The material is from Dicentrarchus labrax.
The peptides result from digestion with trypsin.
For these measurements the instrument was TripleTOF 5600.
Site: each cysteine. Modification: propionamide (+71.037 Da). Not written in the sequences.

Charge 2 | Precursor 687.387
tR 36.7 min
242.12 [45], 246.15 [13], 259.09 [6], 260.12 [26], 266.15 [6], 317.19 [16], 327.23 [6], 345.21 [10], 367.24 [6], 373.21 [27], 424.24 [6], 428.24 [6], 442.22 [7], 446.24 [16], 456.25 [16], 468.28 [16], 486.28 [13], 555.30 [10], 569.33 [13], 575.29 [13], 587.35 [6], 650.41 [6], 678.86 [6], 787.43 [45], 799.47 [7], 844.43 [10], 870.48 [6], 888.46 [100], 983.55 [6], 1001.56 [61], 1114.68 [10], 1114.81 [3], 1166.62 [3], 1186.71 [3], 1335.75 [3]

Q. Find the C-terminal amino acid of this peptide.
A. Arginine (R)

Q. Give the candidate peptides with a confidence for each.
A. {"TSALLTVIEEAAR": "99%"}

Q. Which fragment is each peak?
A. 242.12: b3-H2O, 246.15: y2, 259.09: int(EE), 260.12: b3, 317.19: y3, 373.21: b4, 446.24: y4, 468.28: b5-H2O, 486.28: b5, 569.33: b6-H2O, 575.29: y5, 678.86: p-NH3++, 787.43: y7, 870.48: y8-H2O, 888.46: y8, 983.55: y9-H2O, 1001.56: y9

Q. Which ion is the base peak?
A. That peak, m/z 888.46, is y8: the last 8 residues (TVIEEAAR), charge 1+.